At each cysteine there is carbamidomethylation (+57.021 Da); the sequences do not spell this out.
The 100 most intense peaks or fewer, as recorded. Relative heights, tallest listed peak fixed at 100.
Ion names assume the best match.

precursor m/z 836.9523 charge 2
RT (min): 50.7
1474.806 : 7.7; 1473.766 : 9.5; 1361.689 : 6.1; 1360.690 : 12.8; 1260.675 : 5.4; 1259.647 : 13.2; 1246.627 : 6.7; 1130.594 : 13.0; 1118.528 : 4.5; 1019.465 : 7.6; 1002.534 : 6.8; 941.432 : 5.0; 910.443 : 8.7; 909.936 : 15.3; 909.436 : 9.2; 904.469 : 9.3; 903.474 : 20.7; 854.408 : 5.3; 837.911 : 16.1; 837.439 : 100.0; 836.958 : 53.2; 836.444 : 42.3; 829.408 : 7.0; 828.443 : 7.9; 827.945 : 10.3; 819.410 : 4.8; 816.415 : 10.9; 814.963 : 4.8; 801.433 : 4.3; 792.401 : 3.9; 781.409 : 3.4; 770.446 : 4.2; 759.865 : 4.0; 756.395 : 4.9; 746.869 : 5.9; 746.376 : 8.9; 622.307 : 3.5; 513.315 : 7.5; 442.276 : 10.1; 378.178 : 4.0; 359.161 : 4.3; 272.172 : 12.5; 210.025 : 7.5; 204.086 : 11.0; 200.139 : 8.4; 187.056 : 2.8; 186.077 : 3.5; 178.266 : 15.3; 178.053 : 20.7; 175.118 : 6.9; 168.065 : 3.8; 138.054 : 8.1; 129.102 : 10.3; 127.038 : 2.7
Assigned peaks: y1 at 175.118, y4 at 442.276, y5 at 513.315, y7 at 756.395, y8 at 903.474, y9 at 1002.534, y10 at 1130.594, y11 at 1259.647, y12 at 1360.690, y13 at 1473.766, y14++ at 801.433, b2 at 200.139, b7 at 770.446, p-H2O++ at 827.945, p++ at 836.958, p-H2O++ isotope at 828.443, y12 isotope at 1361.689
Top hit: AKLTEQVFNEAPGIR (0.99)
Mods: none | Calculated monoisotopic mass: 1671.8944 Da | Precursor error: -2.6 ppm | Bond coverage: 11 of 14 | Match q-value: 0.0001 | Protein match: Alanine aminotransferase 1 (Gpt, Q8QZR5) | Location: 390-404 | Residues the ladder does not order: N9-E10, P12-I14

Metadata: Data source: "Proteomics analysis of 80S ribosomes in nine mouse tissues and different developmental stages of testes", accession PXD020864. The sample analysed here came from Mus musculus. The study profiles the protein composition of 80S monosomes purified from nine adult mouse tissues to look for tissue-specific ribosome heterogeneity. It also profiles testes at 1, 2, 3 and 4 weeks after birth to follow ribosome composition during testis development. 80S monosomes isolated; proteins extracted in urea buffer, trypsin digested, desalted on tC18 Sep-Pak; nanoLC (Easy-nLC 1200, PepMap C18 trap and 25 cm analytical column) coupled to Orbitrap Fusion Lumos. Protease for the digest: trypsin. The fragmentation method was HCD, and the measurements were made on Orbitrap Fusion Lumos.